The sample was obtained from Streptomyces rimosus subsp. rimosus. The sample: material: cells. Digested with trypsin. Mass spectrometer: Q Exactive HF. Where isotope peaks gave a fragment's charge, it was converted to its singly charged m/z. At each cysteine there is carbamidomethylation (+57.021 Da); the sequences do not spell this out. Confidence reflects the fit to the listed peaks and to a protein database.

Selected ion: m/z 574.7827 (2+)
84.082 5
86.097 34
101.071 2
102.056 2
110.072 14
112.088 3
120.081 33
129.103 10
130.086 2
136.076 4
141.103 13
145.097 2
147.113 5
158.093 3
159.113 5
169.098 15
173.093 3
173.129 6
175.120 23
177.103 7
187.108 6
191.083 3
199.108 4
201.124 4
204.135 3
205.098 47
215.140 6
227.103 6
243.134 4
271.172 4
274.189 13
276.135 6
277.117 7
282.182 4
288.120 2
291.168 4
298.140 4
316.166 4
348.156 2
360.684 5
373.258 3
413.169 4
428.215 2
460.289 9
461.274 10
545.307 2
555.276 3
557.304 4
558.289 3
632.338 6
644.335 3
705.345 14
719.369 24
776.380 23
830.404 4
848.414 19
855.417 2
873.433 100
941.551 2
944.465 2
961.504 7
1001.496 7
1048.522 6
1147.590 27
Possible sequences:
#1 FGAPAEDGLGSK (very high)
PTMs: none
Molecular formula: C50H77N13O18
Calculated mass: 1147.5510 Da
Precursor mass error: -0.1 ppm
Matched intensity: 58%
Bond coverage: 8 of 11
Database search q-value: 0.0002
Organism: Streptomyces rimosus
Neutral mass: 1147.551 Da
Order not fixed by the main ion series: E6-D7, G8-L9, G10-S11
Identified fragments:
84.082 5 K-NH3 immonium
86.097 34 L/I immonium
101.071 2 unknown
102.056 2 E immonium
110.072 14 unknown
112.088 3 unknown
120.081 33 F immonium
129.103 10 y(1)-H2O
130.086 2 y(1)-NH3
136.076 4 unknown
141.103 13 int. AP-CO
145.097 2 unknown
147.113 5 y(1)
158.093 3 unknown
159.113 5 unknown
169.098 15 int. AP
173.093 3 unknown
173.129 6 unknown
175.120 23 unknown
177.103 7 a(2)
187.108 6 unknown
191.083 3 unknown
199.108 4 unknown
201.124 4 unknown
204.135 3 unknown
205.098 47 b(2)
215.140 6 unknown
227.103 6 unknown
243.134 4 unknown
271.172 4 unknown
274.189 13 unknown
276.135 6 b(3)
277.117 7 unknown
282.182 4 unknown
288.120 2 unknown
291.168 4 y(3)
298.140 4 int. PAE
316.166 4 unknown
348.156 2 unknown
360.684 5 unknown
373.258 3 unknown
413.169 4 int. PAED
428.215 2 y(9)-H2O²⁺
460.289 9 unknown
461.274 10 y(5)
545.307 2 unknown
555.276 3 unknown
557.304 4 unknown
558.289 3 y(6)-H2O
632.338 6 unknown
644.335 3 unknown
705.345 14 y(7)
719.369 24 unknown
776.380 23 y(8)
830.404 4 unknown
848.414 19 unknown
855.417 2 y(9)-H2O
873.433 100 y(9)
941.551 2 unknown
944.465 2 y(10)
961.504 7 unknown
1001.496 7 y(11)
1048.522 6 unknown
1147.590 27 unknown